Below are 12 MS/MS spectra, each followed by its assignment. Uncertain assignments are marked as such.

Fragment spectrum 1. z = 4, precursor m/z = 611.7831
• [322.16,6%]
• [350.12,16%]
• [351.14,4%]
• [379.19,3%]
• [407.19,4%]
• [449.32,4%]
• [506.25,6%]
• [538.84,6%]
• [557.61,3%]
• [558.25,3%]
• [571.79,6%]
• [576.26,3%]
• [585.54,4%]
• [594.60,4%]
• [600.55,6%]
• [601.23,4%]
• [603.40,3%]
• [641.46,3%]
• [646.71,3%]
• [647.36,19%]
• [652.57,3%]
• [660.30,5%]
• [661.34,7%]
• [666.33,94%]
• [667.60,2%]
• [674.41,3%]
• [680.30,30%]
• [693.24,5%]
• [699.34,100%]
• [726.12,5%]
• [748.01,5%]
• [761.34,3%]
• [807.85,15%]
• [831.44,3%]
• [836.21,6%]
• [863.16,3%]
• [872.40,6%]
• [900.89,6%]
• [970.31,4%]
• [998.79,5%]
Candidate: not identified
Observed mass: 2443.103 Da

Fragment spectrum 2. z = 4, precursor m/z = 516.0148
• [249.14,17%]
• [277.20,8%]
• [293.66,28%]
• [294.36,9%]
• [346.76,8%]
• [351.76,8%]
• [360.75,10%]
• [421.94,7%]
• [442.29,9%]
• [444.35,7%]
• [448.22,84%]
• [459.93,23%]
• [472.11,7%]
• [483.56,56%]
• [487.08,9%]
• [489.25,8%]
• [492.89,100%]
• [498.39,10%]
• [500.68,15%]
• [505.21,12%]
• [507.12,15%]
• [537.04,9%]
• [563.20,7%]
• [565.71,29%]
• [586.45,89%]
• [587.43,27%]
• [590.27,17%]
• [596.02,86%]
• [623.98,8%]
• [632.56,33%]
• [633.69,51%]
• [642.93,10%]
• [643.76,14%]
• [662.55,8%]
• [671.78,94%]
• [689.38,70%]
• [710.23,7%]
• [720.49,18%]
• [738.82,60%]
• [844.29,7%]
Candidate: YLKEGEPDH[Carbamidomethyl]HIVPNVEK
Chance of being right: 30%
Runners-up: YLKEGEPDHH[Carbamidomethyl]IVPNVEK 30%; YLKEGEPD[Carbamidomethyl]HHIVPNVEK 5%
The site of the modification is ambiguous.
Observed mass: 2060.030 Da
Peak identities for the leading candidate:
m/z 249.14: a2
m/z 277.20: b2
m/z 293.66: y5^2
m/z 360.75: b6^2
m/z 421.94: b10^3
m/z 448.22: y11^3
m/z 472.11: y4-NH3
m/z 489.25: y4
m/z 492.89: b12^3
m/z 565.71: y9^2
m/z 586.45: y5
m/z 587.43: y5 M+1
m/z 596.02: y15^3 or b15^3
m/z 632.56: b10^2
m/z 633.69: y16^3
m/z 662.55: y11-H2O^2
m/z 671.78: y11^2
m/z 720.49: b6
m/z 738.82: b12^2
m/z 844.29: b14^2

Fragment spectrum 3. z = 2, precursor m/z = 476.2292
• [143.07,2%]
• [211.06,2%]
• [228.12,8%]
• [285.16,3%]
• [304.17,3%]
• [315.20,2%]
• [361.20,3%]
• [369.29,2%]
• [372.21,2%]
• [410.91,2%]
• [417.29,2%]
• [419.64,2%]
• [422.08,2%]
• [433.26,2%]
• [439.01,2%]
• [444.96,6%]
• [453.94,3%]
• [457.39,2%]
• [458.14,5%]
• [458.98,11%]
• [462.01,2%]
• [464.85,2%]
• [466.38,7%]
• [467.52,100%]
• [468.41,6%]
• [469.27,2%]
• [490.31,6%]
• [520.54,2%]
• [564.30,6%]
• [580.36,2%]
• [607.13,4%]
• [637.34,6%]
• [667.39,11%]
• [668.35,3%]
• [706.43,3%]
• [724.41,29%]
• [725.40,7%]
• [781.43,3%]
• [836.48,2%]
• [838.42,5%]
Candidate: none found
Observed mass: 950.444 Da

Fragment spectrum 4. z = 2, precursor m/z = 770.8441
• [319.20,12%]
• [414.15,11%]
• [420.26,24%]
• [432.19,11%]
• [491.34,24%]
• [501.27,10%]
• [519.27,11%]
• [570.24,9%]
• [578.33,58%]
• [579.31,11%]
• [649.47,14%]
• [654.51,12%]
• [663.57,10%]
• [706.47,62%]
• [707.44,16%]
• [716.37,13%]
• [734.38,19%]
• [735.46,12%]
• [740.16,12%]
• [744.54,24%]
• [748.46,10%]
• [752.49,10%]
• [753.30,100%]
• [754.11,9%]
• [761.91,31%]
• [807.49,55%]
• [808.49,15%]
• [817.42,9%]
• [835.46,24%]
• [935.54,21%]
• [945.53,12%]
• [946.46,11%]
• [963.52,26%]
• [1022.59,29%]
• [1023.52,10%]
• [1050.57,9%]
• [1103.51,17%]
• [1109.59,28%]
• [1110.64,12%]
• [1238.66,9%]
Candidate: [Carbamidomethyl]-TGSESSQTGASATSGR
Chance of being right: 70%
Runners-up: none
Observed mass: 1539.674 Da
Peak identities:
m/z 319.20: y3
m/z 414.15: b4-H2O
m/z 420.26: y4
m/z 432.19: b4
m/z 491.34: y5
m/z 501.27: b5-H2O
m/z 519.27: b5
m/z 578.33: y6
m/z 579.31: y6 M+1
m/z 649.47: y7
m/z 654.51: y14-H2O^2
m/z 663.57: y14^2
m/z 706.47: y8
m/z 707.44: y8 M+1
m/z 716.37: b7-H2O
m/z 734.38: b7
m/z 761.91: precursor-H2O^2
m/z 807.49: y9
m/z 808.49: y9 M+1
m/z 817.42: b8-H2O
m/z 835.46: b8
m/z 935.54: y10
m/z 945.53: b10-H2O
m/z 963.52: b10
m/z 1022.59: y11
m/z 1023.52: y11 M+1
m/z 1050.57: b11
m/z 1103.51: b12-H2O
m/z 1109.59: y12
m/z 1110.64: y12 M+1
m/z 1238.66: y13

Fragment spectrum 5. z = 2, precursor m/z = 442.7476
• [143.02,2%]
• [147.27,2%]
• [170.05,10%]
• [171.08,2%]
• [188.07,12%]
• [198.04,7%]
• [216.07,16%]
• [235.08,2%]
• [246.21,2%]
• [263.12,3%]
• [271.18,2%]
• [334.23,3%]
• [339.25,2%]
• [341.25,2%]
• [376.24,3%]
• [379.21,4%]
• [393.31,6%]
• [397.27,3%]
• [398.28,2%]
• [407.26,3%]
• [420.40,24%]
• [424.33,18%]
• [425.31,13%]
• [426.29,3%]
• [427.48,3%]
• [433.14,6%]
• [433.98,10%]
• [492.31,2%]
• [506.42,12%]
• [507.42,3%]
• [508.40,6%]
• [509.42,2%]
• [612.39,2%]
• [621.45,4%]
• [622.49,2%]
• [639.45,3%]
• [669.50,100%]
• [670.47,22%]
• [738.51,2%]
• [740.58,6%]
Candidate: [Carbamidomethyl]-SAYLFVK
Chance of being right: 80%
Runners-up: none
Observed mass: 883.481 Da
Peak identities:
m/z 147.27: y1
m/z 188.07: a2
m/z 216.07: b2
m/z 376.24: y3-NH3
m/z 379.21: b3
m/z 393.31: y3
m/z 433.98: precursor-H2O^2
m/z 492.31: b4
m/z 506.42: y4
m/z 507.42: y4 M+1
m/z 621.45: b5-H2O
m/z 622.49: b5-H2O M+1
m/z 639.45: b5
m/z 669.50: y5
m/z 670.47: y5 M+1
m/z 738.51: b6
m/z 740.58: y6

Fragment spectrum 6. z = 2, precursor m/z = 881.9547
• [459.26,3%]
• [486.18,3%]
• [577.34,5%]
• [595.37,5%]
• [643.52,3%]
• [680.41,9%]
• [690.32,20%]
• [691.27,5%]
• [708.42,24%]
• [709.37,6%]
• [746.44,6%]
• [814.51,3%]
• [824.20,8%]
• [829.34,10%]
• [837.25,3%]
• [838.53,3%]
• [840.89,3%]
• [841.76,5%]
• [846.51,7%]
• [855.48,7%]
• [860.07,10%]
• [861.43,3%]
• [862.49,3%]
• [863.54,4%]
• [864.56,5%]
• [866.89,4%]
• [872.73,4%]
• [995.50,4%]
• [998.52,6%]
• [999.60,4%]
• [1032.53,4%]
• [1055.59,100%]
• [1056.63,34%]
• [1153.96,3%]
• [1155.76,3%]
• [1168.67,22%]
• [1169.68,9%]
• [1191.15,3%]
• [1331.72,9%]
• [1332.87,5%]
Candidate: TGLC[Carbamidomethyl]YLPEE[Carbamidomethyl]LAALQK
Chance of being right: 35%
Runners-up: TGLC[Carbamidomethyl]YLPE[Carbamidomethyl]ELAALQK 5%
The site of the modification is ambiguous.
Observed mass: 1761.895 Da
Peak identities for the leading candidate:
m/z 459.26: y4
m/z 577.34: b5-H2O
m/z 595.37: b5
m/z 643.52: y6
m/z 680.41: a6
m/z 690.32: b6-H2O
m/z 691.27: b6-H2O M+1
m/z 708.42: b6
m/z 709.37: b6 M+1
m/z 746.44: y12^2
m/z 829.34: y7
m/z 1055.59: y9
m/z 1056.63: y9 M+1
m/z 1168.67: y10
m/z 1169.68: y10 M+1
m/z 1331.72: y11
m/z 1332.87: y11 M+1

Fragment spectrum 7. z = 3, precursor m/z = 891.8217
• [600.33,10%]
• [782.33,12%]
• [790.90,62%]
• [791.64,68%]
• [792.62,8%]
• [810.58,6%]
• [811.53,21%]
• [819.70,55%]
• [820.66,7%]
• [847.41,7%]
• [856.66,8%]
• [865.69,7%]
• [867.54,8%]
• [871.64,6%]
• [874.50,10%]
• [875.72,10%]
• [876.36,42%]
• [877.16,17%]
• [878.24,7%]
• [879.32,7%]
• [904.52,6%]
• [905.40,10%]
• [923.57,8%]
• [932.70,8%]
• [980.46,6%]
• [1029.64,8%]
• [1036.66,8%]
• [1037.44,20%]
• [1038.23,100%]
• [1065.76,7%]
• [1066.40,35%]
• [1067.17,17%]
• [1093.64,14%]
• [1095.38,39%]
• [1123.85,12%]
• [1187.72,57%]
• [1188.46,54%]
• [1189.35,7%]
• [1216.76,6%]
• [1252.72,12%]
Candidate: [Carbamidomethyl]-LEGQDPLLGLPPRVEIEANKSVNK
Chance of being right: 30%
Runners-up: LE[Carbamidomethyl]GQDPLLGLPPRVEIEANKSVNK 10%
The site of the modification is ambiguous.
Observed mass: 2672.443 Da
Peak identities for the leading candidate:
m/z 600.33: b5
m/z 790.90: y14^2
m/z 810.58: b7
m/z 847.41: y15^2
m/z 871.64: y8-H2O
m/z 876.36: y16^2
m/z 905.40: b8-H2O
m/z 923.57: b8
m/z 932.70: y17^2
m/z 980.46: b9
m/z 1093.64: b10
m/z 1095.38: y20^2
m/z 1187.72: y22^2

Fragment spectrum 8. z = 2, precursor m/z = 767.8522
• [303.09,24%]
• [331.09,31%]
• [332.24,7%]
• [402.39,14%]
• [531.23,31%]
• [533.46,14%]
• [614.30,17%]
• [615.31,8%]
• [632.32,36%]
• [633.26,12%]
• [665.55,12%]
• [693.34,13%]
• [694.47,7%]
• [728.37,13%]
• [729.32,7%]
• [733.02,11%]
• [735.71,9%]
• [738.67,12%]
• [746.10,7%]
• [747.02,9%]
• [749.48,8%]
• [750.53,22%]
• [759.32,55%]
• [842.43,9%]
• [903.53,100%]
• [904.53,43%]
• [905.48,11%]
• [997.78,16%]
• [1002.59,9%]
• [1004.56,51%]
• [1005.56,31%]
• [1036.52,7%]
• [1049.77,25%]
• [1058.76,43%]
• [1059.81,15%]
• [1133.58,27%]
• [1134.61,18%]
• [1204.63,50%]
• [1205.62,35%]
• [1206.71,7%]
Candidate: [Carbamidomethyl]-C[Carbamidomethyl]LAETPLC[Carbamidomethyl]GATER
Chance of being right: 70%
Runners-up: none
Observed mass: 1533.690 Da
Peak identities:
m/z 303.09: a2
m/z 331.09: b2
m/z 402.39: b3
m/z 531.23: b4
m/z 533.46: y5
m/z 614.30: b5-H2O
m/z 632.32: b5
m/z 633.26: b5 M+1
m/z 693.34: y6
m/z 694.47: y6 M+1
m/z 759.32: precursor-H2O^2
m/z 842.43: b7
m/z 903.53: y8
m/z 904.53: y8 M+1
m/z 1002.59: b8
m/z 1004.56: y9
m/z 1005.56: y9 M+1
m/z 1133.58: y10
m/z 1134.61: y10 M+1
m/z 1204.63: y11
m/z 1205.62: y11 M+1

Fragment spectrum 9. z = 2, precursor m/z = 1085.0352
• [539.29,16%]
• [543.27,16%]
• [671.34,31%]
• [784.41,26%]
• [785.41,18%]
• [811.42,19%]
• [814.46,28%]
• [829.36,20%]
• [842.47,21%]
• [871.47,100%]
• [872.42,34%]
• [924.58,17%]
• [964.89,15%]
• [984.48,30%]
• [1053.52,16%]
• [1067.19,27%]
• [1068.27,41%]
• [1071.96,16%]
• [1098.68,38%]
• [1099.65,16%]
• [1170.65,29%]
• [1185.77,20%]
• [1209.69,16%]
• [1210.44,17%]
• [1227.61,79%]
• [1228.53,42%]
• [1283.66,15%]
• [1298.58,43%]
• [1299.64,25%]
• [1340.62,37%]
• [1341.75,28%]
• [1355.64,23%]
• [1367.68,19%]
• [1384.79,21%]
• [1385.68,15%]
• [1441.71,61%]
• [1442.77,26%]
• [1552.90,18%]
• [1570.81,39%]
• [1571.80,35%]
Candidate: AGIEDIETLENLSLDQH[Carbamidomethyl]SK
Chance of being right: 60%
Runners-up: AGIEDIETLENLSLD[Carbamidomethyl]QHSK 10%
The site of the modification is ambiguous.
Observed mass: 2168.056 Da
Peak identities for the leading candidate:
m/z 539.29: y4-NH3
m/z 671.34: y5
m/z 784.41: y6
m/z 811.42: b8-H2O
m/z 829.36: b8
m/z 842.47: y14^2
m/z 871.47: y7
m/z 872.42: y7 M+1
m/z 924.58: b9-H2O
m/z 984.48: y8
m/z 1053.52: b10-H2O
m/z 1098.68: y9
m/z 1099.65: y9 M+1
m/z 1209.69: y10-H2O
m/z 1227.61: y10
m/z 1228.53: y10 M+1
m/z 1298.58: b12
m/z 1299.64: b12 M+1
m/z 1340.62: y11
m/z 1341.75: y11 M+1
m/z 1367.68: b13-H2O
m/z 1441.71: y12
m/z 1442.77: y12 M+1
m/z 1570.81: y13
m/z 1571.80: y13 M+1

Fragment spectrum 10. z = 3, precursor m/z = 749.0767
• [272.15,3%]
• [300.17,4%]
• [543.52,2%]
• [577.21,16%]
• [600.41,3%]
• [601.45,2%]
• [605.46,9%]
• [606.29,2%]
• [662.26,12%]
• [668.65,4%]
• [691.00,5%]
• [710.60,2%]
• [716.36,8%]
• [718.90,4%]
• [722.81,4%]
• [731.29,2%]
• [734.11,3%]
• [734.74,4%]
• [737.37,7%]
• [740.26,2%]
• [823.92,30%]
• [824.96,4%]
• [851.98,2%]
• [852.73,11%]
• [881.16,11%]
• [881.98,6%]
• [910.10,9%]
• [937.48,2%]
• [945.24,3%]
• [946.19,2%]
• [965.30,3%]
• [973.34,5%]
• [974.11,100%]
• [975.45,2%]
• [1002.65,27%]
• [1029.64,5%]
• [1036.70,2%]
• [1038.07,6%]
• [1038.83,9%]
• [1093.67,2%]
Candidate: [Carbamidomethyl]-LEGQDPLLGLPPRVEIEANK
Chance of being right: 35%
Runners-up: none
Observed mass: 2244.208 Da
Peak identities:
m/z 272.15: a2
m/z 300.17: b2
m/z 577.21: y10^2
m/z 600.41: b5
m/z 662.26: y12^2
m/z 823.92: y15^2
m/z 881.16: y16^2
m/z 945.24: y17^2
m/z 1038.07: y19^2
m/z 1093.67: b10

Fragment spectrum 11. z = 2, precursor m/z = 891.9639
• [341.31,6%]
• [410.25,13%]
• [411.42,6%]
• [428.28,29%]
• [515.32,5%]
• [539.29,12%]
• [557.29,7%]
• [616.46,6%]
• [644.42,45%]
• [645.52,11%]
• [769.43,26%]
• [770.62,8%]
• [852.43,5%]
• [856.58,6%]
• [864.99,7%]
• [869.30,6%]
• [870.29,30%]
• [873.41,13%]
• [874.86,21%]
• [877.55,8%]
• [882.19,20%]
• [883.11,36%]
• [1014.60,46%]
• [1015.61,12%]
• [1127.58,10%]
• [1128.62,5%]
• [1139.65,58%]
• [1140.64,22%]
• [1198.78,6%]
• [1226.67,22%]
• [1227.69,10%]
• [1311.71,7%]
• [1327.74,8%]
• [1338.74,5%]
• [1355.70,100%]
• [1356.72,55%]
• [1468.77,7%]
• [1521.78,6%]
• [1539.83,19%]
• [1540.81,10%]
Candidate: [Carbamidomethyl]-TRLSEPGTDLVEPSPK
Chance of being right: 45%
Runners-up: TRLSE[Carbamidomethyl]PGTDLVEPSPK 15%
The site of the modification is ambiguous.
Observed mass: 1781.913 Da
Peak identities for the leading candidate:
m/z 410.25: b3-H2O or y4-H2O
m/z 428.28: y4 or b3
m/z 515.32: b4
m/z 539.29: y5-H2O
m/z 557.29: y5
m/z 616.46: a5
m/z 644.42: b5
m/z 645.52: b5 M+1
m/z 769.43: y7
m/z 770.62: y7 M+1
m/z 883.11: precursor-H2O^2
m/z 1014.60: b9
m/z 1015.61: b9 M+1
m/z 1127.58: b10
m/z 1128.62: b10 M+1
m/z 1139.65: y11
m/z 1140.64: y11 M+1
m/z 1198.78: a11
m/z 1226.67: b11
m/z 1227.69: b11 M+1
m/z 1327.74: a12
m/z 1355.70: y13
m/z 1356.72: y13 M+1
m/z 1468.77: y14
m/z 1521.78: b14-H2O
m/z 1539.83: b14
m/z 1540.81: b14 M+1

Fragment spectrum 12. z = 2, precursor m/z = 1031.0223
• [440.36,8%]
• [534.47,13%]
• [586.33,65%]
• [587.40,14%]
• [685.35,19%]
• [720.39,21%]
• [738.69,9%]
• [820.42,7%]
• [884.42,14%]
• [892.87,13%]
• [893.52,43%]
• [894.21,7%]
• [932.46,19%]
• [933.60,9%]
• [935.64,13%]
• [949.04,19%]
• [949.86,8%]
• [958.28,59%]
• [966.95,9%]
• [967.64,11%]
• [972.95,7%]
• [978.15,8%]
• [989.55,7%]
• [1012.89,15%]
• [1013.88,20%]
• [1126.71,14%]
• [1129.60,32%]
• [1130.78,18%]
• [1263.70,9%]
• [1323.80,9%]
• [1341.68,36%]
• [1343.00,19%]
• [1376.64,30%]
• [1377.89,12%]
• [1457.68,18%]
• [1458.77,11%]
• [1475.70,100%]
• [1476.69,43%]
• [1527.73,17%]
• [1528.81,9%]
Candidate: YLKEGEPDH[Carbamidomethyl]HIVPNVEK
Chance of being right: 85%
Runners-up: none
Backbone bonds with an ion: 9 of 16
Observed mass: 2060.030 Da
Peak identities:
m/z 534.47: b4
m/z 586.33: y5
m/z 587.40: y5 M+1
m/z 685.35: y6
m/z 720.39: b6
m/z 892.87: y15^2
m/z 932.46: b8
m/z 933.60: b8 M+1
m/z 935.64: y8
m/z 958.28: b16^2
m/z 1129.60: y9
m/z 1130.78: y9 M+1
m/z 1263.70: b10
m/z 1341.68: y11
m/z 1376.64: b11
m/z 1457.68: b12-H2O
m/z 1458.77: b12-H2O M+1
m/z 1475.70: b12
m/z 1476.69: b12 M+1
m/z 1527.73: y13
m/z 1528.81: y13 M+1

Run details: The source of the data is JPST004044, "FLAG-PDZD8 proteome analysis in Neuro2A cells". Source organism: Mus musculus. The study identifies proteins that associate with PDZD8 in mouse neuroblastoma Neuro2A cells. FLAG-PDZD8 complexes were immunopurified from cells stably expressing FLAG-PDZD8 or a control vector, and peptides found in the control were subtracted to define PDZD8 interactors. The peptides result from digestion with trypsin. Data acquired on LTQ Orbitrap. Expect fragment mass errors of up to 0.5 m/z.